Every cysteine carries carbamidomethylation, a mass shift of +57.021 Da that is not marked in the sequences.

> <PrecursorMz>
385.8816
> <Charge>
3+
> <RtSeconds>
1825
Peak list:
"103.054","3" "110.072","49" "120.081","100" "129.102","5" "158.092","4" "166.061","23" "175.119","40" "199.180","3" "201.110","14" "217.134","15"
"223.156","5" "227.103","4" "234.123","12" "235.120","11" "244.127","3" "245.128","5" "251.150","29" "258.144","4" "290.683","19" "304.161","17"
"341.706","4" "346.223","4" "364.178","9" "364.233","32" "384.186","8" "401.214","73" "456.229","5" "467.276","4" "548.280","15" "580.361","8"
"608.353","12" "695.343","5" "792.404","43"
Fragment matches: immonium F at 120.081; y3 at 401.214; immonium H at 110.072; y6 at 792.404; y1 at 175.119; b3 at 364.233; IH internal at 251.150; y2 at 304.161; PF-CO internal at 217.134; y4 at 548.280; y3++ at 201.110; b5 at 608.353; HP internal at 235.120; a5 at 580.361; y3-NH3 at 384.186; IH-CO internal at 223.156; y7-H2O++ at 456.229; PF internal at 245.128; y5 at 695.343; y1-NH3 at 158.092; b3-H2O at 346.223; PE internal at 227.103; a2 at 199.180
Top hit: LIHPFFPER - very likely, 95%
Elemental formula: C57H82N14O12; Monoisotopic mass: 1154.6237 Da; Bonds covered: 6 of 8; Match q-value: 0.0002

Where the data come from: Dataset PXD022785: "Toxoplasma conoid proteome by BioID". Derived from Toxoplasma gondii RH. Enzymatic digestion was performed using trypsin. Recorded on Q Exactive.